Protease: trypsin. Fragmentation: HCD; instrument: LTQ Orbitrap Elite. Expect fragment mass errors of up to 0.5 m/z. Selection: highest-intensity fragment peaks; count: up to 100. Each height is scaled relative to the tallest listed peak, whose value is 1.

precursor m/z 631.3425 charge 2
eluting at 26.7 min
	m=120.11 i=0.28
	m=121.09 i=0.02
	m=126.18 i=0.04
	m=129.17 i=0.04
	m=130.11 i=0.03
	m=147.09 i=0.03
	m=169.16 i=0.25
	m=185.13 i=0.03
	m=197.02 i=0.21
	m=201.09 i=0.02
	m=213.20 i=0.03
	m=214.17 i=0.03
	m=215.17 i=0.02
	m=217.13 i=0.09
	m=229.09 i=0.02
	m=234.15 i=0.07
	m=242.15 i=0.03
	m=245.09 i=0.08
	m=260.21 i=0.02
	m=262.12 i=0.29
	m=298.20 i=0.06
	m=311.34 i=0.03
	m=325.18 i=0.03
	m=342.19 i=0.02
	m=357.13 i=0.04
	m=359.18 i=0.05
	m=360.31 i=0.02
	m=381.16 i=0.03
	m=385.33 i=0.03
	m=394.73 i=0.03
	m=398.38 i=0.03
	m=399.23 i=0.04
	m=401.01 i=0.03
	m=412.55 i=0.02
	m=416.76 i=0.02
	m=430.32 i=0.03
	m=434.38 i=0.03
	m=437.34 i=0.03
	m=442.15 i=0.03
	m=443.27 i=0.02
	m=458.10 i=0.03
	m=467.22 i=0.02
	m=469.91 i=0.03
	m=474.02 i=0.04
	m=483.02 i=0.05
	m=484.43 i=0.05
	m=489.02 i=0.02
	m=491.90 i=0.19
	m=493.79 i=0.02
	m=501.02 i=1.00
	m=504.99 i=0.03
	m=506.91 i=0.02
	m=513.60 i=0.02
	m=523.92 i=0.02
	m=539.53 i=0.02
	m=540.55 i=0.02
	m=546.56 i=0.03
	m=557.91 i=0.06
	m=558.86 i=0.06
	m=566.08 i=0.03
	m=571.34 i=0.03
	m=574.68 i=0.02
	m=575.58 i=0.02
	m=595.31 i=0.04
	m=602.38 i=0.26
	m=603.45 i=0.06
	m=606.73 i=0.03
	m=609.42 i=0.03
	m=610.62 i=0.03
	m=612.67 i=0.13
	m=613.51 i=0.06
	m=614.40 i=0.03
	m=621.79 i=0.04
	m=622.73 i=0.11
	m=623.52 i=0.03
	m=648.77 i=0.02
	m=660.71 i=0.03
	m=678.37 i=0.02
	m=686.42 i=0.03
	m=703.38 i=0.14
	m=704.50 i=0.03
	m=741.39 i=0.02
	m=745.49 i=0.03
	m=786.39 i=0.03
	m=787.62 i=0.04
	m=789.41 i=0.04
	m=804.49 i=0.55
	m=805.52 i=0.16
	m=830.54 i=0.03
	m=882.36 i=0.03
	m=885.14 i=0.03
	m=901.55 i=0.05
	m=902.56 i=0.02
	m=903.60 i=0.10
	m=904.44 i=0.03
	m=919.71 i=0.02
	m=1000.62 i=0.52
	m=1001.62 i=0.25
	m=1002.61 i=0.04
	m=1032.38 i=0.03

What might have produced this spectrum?
FNPVTTPASSLK, 99%

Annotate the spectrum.
y1 147.09 | y2 260.21 | y4 434.38 | y6 602.38 | y7 703.38 | y8 804.49 | y9 903.60 | y10 1000.62 | y10^2 501.02 | b2 262.12 | b3 359.18 | y2-H2O 242.15 | y7-NH3 686.42 | y10-H2O^2 491.90 | b2-NH3 245.09 | b3-NH3 342.19 | a2 234.15 | a4 430.32 | y6 iso1 603.45 | y7 iso1 704.50 | y8 iso1 805.52 | y9 iso1 904.44 | y10 iso1 1001.62

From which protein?
cellulase (Ccel_0736, B8I7V8, Ruminiclostridium cellulolyticum), residues 343 to 354.

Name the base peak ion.
The peak at m/z 501.02 is y10^2: the last 10 residues (PVTTPASSLK), charge 2+.

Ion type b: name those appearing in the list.
b2 and b3.

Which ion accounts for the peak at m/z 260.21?
Peak m/z 260.21 -> y2: the last 2 residues (LK), charge 1+.